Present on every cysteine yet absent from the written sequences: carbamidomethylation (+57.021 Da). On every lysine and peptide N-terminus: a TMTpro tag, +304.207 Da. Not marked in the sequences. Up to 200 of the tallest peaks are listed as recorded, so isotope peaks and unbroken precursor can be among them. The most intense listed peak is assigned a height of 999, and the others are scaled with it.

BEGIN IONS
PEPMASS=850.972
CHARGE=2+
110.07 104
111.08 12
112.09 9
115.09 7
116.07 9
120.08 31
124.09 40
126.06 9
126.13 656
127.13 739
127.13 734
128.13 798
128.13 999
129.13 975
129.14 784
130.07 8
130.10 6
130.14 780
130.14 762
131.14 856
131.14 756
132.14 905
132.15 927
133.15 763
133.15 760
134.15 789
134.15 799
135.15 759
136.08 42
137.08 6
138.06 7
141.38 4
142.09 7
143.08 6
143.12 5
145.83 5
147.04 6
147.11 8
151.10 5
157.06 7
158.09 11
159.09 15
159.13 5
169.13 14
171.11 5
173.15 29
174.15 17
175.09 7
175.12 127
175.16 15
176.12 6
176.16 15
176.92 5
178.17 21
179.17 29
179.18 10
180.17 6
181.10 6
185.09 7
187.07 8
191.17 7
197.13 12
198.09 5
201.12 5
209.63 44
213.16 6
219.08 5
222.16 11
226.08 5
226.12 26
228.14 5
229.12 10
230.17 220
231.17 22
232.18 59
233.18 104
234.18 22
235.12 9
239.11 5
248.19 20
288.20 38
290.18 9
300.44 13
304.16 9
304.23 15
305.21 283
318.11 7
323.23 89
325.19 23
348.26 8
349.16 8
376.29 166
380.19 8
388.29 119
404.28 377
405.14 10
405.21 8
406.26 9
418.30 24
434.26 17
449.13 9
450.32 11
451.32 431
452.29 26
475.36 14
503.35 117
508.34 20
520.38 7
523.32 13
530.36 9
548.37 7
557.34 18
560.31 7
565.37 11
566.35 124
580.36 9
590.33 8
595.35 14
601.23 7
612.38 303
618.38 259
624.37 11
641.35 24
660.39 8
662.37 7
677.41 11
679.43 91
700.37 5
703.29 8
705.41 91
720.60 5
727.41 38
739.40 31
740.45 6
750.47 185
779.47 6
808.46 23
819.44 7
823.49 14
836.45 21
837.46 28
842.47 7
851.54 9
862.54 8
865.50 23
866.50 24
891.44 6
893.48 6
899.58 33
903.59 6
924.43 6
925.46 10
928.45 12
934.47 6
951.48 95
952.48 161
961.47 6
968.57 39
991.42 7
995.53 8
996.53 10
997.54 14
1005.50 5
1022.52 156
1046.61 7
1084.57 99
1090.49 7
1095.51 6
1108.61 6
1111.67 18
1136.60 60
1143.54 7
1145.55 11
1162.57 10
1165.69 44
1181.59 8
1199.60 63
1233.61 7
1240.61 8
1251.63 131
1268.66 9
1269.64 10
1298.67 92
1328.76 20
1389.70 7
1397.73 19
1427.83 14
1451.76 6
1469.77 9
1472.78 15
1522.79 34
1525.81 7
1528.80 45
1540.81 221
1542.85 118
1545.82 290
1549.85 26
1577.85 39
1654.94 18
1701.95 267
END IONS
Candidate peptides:
#1 VVDSMDALDK [0.99]
PTMs: only the fixed ones
Molecular formula: C61[13C]14H127N13[15N]4O24S
Calculated mass: 1699.9312 Da
Share of listed intensity explained: 79%
Bond coverage: 9 of 9
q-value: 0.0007
Organism: Homo sapiens
Fragment matches:
| m/z | ion |
|---|---|
| 126.13 | reporter ion |
| 127.13 | reporter ion |
| 127.13 | reporter ion |
| 128.13 | reporter ion |
| 128.13 | reporter ion |
| 129.13 | reporter ion |
| 129.14 | reporter ion |
| 130.14 | reporter ion |
| 130.14 | reporter ion |
| 131.14 | reporter ion |
| 131.14 | reporter ion |
| 132.14 | reporter ion |
| 132.15 | reporter ion |
| 133.15 | reporter ion |
| 133.15 | reporter ion |
| 134.15 | reporter ion |
| 134.15 | reporter ion |
| 135.15 | reporter ion |
| 305.21 | intact tag |
| 318.11 | int. MDA |
| 376.29 | a1 |
| 404.28 | b1 |
| 405.14 | int. SMDA |
| 449.13 | int. DSMD |
| 451.32 | y1 |
| 475.36 | a2 |
| 503.35 | b2 |
| 566.35 | y2 |
| 618.38 | b3 |
| 677.41 | a4 |
| 679.43 | y3 |
| 705.41 | b4 |
| 750.47 | y4 |
| 808.46 | a5 |
| 836.45 | b5 |
| 865.50 | y5 |
| 866.50 | y5 13C |
| 951.48 | b6 |
| 996.53 | y6 |
| 1022.52 | b7 |

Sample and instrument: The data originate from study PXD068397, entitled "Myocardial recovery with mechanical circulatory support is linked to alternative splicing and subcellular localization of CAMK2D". The sample derives from Homo sapiens. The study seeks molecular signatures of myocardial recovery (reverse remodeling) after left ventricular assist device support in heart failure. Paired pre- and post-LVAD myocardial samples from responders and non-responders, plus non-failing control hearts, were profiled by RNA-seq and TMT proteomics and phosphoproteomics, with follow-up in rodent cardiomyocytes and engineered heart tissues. Cleaved with trypsin. Measured on Q Exactive HF-X. Fragments with a clear isotope pattern were recalculated as singly charged ions.